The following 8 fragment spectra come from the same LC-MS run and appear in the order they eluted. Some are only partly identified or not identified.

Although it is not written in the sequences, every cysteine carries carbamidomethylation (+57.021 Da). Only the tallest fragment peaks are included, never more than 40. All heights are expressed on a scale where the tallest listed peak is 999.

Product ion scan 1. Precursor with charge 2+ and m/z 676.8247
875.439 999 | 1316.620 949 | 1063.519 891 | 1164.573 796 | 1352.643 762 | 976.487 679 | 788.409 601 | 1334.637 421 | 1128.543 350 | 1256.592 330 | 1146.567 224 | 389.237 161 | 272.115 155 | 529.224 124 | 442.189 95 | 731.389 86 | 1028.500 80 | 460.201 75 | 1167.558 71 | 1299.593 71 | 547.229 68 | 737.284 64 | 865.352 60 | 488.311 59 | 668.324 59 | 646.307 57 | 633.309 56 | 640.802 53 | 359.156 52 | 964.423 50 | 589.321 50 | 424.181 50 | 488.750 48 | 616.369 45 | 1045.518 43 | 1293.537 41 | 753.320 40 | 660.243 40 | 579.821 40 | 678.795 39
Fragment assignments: 389.237 y3 +LEK | 488.311 y4 +V | 616.369 y5 +Q | 731.389 y6 +D | 788.409 y7 +G | 875.439 y8 +S | 976.487 y9 +T | 488.750 y9^2 | 1063.519 y10 +S | 1164.573 y11 +T | 633.309 y12^2 +T | 737.284 b8 | 865.352 b9 +Q | 964.423 b10 +V | 1045.518 y10-H2O | 1146.567 y11-H2O | 359.156 b4-H2O | 460.201 b5-H2O | 547.229 b6-H2O | 668.324 prec-NH3^2 | 1352.643 prec
Suggested sequence: STTSTSGDQVLEK
Confidence: near certain, 99%
PTMs: none | Formula: C54H93N15O25 | From protein: Mitochondrial-processing peptidase subunit alpha (PDIGIT_LOCUS3208, A0A9W4XIX5)

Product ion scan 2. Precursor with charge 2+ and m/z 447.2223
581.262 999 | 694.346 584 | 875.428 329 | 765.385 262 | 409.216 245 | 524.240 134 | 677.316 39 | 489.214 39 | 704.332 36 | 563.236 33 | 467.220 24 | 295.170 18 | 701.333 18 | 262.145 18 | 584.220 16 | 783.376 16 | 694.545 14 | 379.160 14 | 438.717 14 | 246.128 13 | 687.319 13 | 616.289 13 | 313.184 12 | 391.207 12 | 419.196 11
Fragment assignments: 409.216 y3 +FSR | 524.240 y4 +D | 581.262 y5 +G | 694.346 y6 +I | 765.385 y7 +A | 313.184 b3 +QAI | 391.207 y3-H2O | 677.316 y6-NH3 | 295.170 b3-H2O | 467.220 b5-H2O
Suggested sequence: QAIGDFSR
Confidence: near certain, 99%
PTMs: none | Formula: C38H60N12O13 | From protein: Aconitate hydratase, mitochondrial (PDIGIT_LOCUS11642, A0A9W4UKW9)

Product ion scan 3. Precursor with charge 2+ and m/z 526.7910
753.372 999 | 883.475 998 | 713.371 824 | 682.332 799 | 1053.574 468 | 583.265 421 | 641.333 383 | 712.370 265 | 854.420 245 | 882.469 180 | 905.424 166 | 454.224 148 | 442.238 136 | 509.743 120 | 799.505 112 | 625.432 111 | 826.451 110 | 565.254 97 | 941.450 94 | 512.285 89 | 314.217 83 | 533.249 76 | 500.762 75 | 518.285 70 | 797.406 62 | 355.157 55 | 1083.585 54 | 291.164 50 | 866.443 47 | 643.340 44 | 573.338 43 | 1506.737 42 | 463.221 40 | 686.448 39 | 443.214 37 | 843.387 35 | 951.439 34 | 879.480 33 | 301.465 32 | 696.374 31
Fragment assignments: 512.285 y4 | 641.333 y5 +E | 712.370 y6 +A | 882.469 y8 +GL | 518.285 prec-NH3^2
Suggested sequence: GIGLAEISHR
Confidence: very likely, 90%
PTMs: none | Formula: C45H77N15O14 | From protein: phosphoserine transaminase (PDIGIT_LOCUS7064, A0A9W4XQR0)

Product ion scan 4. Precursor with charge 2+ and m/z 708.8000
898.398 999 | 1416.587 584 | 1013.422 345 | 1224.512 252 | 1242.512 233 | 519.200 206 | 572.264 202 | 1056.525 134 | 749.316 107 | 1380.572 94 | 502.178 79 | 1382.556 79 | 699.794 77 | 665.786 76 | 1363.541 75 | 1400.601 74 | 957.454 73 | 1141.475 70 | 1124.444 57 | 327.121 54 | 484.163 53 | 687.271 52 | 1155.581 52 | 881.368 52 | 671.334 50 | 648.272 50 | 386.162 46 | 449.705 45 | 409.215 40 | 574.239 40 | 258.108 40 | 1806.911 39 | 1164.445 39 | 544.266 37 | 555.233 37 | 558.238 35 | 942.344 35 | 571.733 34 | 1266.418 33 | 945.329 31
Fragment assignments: 409.215 y3 +FSR | 898.398 y7 | 449.705 y7^2 | 1013.422 y8 +D | 1141.475 y9 +Q | 1242.512 y10 +T | 519.200 b5 | 881.368 y7-NH3 | 1124.444 y9-NH3 | 1224.512 y10-H2O | 258.108 b3-H2O | 386.162 b4-H2O | 502.178 b5-NH3 | 699.794 prec-H2O^2 | 1416.587 prec
Suggested sequence: SSTQDPNDYFSR
Confidence: very likely, 90%
PTMs: none | Formula: C59H85N17O24 | From protein: WD repeat protein-like protein (PDIGIT_LOCUS595, A0A9W4XD86)

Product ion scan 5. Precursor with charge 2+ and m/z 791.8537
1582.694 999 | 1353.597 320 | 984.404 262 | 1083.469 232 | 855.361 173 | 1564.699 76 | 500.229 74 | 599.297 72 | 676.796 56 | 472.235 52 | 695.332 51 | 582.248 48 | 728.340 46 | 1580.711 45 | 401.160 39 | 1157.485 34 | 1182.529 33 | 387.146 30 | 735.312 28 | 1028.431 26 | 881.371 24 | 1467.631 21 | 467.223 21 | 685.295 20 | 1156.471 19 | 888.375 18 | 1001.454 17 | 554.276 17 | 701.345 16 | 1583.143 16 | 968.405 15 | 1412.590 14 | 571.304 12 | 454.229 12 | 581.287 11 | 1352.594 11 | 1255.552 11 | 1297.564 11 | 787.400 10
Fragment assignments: 467.223 y3 +YER | 582.248 y4 +D | 695.332 y5 +L | 855.361 y6 +C | 984.404 y7 +E | 1083.469 y8 +V | 1182.529 y9 +V | 1297.564 y10 +D | 1412.590 y11 +D | 735.312 y12^2 +G | 401.160 b4 | 500.229 b5 +V | 599.297 b6 +V | 728.340 b7 +E | 888.375 b8 +C | 1001.454 b9 +L | 581.287 b6-H2O | 472.235 a5 | 571.304 a6 | 1582.694 prec | 387.146 int. GDDV
Suggested sequence: LGDDVVECLDYER
Confidence: near certain, 99%
PTMs: only the fixed ones | Formula: C66H103N17O26S | From protein: argininosuccinate lyase (PDIGIT_LOCUS1468, A0A9W4U2X5)
Probably mixed in: LDPVEFDDTCIEK, charge 2, m/z 790.86; its peaks: 554.276 b5 | 701.345 b6 | 1156.471 y9 | 1352.594 y11

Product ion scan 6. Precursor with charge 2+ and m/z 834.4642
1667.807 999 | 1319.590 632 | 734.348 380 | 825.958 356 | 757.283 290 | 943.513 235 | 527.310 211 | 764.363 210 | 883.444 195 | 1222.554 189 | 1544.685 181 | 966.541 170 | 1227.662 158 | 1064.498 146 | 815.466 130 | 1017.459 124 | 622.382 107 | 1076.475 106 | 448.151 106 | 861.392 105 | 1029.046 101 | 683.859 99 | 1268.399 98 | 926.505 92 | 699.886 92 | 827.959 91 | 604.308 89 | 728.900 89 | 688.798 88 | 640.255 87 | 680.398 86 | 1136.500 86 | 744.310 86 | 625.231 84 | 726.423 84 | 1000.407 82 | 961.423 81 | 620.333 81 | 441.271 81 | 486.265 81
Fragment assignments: 815.466 y7 | 943.513 y8 +Q | 1227.662 y11 +NGI | 441.271 b4 | 926.505 y8-NH3 | 825.958 prec-NH3^2
Suggested sequence: IVDLNGIQIEPTTVR
Confidence: toss-up, 60%

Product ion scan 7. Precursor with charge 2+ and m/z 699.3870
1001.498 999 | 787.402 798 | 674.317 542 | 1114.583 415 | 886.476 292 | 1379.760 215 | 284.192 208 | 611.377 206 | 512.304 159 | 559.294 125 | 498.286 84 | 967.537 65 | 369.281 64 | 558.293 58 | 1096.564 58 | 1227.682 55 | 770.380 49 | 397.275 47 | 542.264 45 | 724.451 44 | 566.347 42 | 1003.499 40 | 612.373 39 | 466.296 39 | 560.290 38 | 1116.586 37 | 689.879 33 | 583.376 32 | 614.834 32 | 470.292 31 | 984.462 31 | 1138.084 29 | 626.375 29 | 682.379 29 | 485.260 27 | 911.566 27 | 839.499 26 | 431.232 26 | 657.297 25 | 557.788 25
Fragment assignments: 431.232 y3 +QQR | 559.294 y4 +Q | 674.317 y5 +D | 787.402 y6 +L | 886.476 y7 +V | 1001.498 y8 +D | 1114.583 y9 +L | 557.788 y9^2 | 1227.682 y10 +L | 284.192 b3 +GLL | 397.275 b4 +L | 512.304 b5 +D | 611.377 b6 +V | 724.451 b7 +L | 839.499 b8 +D | 967.537 b9 +Q | 542.264 y4-NH3 | 657.297 y5-NH3 | 770.380 y6-NH3 | 984.462 y8-NH3 | 1096.564 y9-H2O | 369.281 a4 | 583.376 a6
Suggested sequence: GLLLDVLDQQQR
Confidence: near certain, 99%
PTMs: none | Formula: C60H104N18O20 | From protein: Protein kinase domain-containing protein (PDIGIT_LOCUS13654, A0A9W4UPD4)

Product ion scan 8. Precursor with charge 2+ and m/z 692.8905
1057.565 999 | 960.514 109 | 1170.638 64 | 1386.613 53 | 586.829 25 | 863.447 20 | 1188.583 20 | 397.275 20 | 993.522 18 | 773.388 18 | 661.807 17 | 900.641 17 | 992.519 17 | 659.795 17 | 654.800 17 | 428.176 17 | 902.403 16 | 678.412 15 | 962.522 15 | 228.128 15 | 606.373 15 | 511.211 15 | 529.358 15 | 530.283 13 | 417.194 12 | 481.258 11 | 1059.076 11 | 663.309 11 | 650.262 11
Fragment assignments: 863.447 y7 | 960.514 y8 +P | 1057.565 y9 +P | 1170.638 y10 +L
Suggested sequence: TLLPPEELIFGR
Confidence: very likely, 90%
PTMs: none | Formula: C65H105N15O18 | From protein: Branched-chain-amino-acid aminotransferase (PDIGIT_LOCUS986, A0A9W4U0V8)

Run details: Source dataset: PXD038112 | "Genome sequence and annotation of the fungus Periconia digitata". The sample originates from Periconia digitata. Experimental condition: strain: Y3 (CNCM I-4278); material: mycelium. Enzyme: trypsin. MS instrument: timsTOF Pro.